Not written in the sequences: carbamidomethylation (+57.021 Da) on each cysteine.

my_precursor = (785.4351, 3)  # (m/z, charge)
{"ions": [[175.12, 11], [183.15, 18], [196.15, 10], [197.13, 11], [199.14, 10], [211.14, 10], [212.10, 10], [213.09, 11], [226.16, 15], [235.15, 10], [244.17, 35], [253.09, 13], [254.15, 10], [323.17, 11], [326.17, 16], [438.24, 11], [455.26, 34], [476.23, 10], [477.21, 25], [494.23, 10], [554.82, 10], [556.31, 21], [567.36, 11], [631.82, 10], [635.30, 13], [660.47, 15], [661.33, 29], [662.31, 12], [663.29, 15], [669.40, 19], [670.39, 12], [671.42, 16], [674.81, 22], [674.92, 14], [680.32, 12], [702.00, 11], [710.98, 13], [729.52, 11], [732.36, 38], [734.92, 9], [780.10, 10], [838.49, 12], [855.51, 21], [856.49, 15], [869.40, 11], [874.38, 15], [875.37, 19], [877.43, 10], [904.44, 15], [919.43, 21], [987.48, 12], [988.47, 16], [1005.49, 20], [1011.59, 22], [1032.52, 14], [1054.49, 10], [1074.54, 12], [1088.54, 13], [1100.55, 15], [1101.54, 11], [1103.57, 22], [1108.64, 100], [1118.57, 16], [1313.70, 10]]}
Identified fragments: -
Peptide call: no reliable match
Neutral mass: 2353.283 Da

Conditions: The peptides come from proteins digested with trypsin. Precursors were fragmented using HCD; instrument: Q Exactive HF.